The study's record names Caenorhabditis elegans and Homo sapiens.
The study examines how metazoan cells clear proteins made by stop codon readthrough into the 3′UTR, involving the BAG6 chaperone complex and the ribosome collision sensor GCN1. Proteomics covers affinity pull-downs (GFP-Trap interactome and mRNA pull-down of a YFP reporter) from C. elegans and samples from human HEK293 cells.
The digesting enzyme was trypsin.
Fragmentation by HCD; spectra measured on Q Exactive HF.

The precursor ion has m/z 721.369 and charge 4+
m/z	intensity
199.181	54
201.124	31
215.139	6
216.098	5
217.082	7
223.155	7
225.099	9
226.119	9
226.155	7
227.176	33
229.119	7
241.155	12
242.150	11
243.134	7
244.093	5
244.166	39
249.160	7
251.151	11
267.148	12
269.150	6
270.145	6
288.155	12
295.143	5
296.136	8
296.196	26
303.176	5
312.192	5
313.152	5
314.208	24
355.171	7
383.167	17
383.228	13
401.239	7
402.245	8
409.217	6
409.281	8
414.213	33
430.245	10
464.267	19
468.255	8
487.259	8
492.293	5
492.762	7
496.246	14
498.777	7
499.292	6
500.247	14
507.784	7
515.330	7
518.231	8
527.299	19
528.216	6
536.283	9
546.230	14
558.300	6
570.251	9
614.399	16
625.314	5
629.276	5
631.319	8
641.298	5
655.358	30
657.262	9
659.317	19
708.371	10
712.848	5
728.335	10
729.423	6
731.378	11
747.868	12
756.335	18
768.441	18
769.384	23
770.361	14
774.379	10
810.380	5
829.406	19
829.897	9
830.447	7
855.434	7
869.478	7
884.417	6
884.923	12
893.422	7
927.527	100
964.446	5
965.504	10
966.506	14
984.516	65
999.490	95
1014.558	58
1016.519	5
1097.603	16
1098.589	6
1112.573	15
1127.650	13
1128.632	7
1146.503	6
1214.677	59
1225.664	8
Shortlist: {"YIHLQLTDIQYSASHIPQSEQWPK": "99%"}
Mods: none
Chemical formula: C132H196N34O39
Theoretical neutral mass: 2881.4399 Da
Bond coverage: 16 of 23
Organism: Caenorhabditis elegans
Precursor neutral mass: 2881.447 Da
Order not shown by the fragments: Y1-H3, S12-S14, P17-Q18, S19-E20, P23-K24
Annotated peaks:
* 226.16 = y2-H2O+
* 244.17 = y2+
* 249.16 = a2+
* 296.14 = int. ASH
* 313.15 = int. PQS
* 383.17 = int. SASH
* 409.22 = int. ASHI
* 414.21 = b3+
* 430.25 = y3+
* 492.29 = int. IHLQ
* 492.76 = b8++
* 500.25 = y8++
* 527.30 = b4+
* 558.30 = y4+
* 570.25 = int. PQSEQ
* 625.31 = y10++
* 655.36 = b5+
* 747.87 = y13++
* 756.34 = int. PQSEQW
* 768.44 = b6+
* 774.38 = y6+
* 829.41 = y14++
* 869.48 = b7+
* 884.42 = y7-H2O+
* 884.92 = y15-NH3++
* 893.42 = y15++
* 966.51 = b8-H2O+
* 984.52 = b8+
* 999.49 = y8+
* 1097.60 = b9+
* 1112.57 = y9+
* 1225.66 = b10+